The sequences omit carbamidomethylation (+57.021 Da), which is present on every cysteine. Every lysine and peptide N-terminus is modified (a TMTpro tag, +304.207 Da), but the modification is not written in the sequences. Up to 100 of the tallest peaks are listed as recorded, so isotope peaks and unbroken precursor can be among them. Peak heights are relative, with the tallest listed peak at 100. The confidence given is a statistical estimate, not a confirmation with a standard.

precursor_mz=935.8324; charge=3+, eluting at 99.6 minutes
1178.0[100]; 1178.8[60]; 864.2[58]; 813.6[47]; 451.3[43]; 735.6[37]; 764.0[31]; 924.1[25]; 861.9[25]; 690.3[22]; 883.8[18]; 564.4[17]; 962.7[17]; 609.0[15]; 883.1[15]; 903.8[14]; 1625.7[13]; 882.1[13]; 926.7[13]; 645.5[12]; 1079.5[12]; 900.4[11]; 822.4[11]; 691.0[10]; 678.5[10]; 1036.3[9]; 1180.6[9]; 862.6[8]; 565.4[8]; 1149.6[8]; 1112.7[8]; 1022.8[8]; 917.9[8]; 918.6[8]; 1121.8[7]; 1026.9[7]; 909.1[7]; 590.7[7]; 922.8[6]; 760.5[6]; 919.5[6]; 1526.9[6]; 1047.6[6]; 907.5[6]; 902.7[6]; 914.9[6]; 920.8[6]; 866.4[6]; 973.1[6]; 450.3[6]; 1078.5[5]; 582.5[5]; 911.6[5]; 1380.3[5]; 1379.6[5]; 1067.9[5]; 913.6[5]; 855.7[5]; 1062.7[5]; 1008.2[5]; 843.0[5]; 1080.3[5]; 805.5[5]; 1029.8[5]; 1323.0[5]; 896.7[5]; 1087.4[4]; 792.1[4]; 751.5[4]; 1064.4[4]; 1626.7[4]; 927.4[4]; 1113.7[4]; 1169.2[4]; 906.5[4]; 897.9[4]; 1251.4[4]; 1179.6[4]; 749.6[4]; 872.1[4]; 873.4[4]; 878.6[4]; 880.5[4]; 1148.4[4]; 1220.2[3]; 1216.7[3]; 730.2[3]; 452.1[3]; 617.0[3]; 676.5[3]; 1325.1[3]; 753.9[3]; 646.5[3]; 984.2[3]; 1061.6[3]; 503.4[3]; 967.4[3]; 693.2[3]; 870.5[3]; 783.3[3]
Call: AVAVDPTEEYFVTGSAEGNIK
ID confidence: 0.99
Close rivals: -
Mods: only the fixed ones
Mass error: +0.9 ppm
Explained intensity: 49%
Cleavages seen: 11 of 20
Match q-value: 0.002
Organism: Homo sapiens
Observed mass: 2804.475 Da
Assignments:
451.3,y1
452.1,y1 iso1
564.4,y2
565.4,y2 iso1
609.0,b9++
645.5,b4
646.5,b4 iso1
678.5,y3
690.3,b10++
735.6,y4
760.5,b5
764.0,b11++
813.6,b12++
864.2,b13++
962.7,b16-H2O++
1036.3,b17++
1061.6,y8-H2O
1079.5,y8
1080.3,y8 iso1
1112.7,b19-H2O++
1178.0,b20++
1180.6,y9
1216.7,b9
1379.6,b10
1526.9,b11
1625.7,b12
1626.7,b12 iso1

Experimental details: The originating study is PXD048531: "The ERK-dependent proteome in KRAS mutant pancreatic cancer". The material is from Homo sapiens. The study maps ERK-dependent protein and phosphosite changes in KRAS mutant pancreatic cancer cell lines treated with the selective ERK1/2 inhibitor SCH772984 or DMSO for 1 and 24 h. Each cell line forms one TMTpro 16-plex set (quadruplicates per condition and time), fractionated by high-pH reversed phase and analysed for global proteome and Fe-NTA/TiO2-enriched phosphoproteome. The sample: material: cultured cells; health: pancreatic ductal adenocarcinoma (KRAS mutant); extract: total peptides (global proteome); multiplexed conditions: SCH772984 1 uM vs vehicle (DMSO), 1 h and 24 h; fraction: 15. The enzyme used for digestion was trypsin. Instrument: Orbitrap Fusion Lumos, CID. Low-resolution MS/MS; allow 0.5 m/z on fragment masses.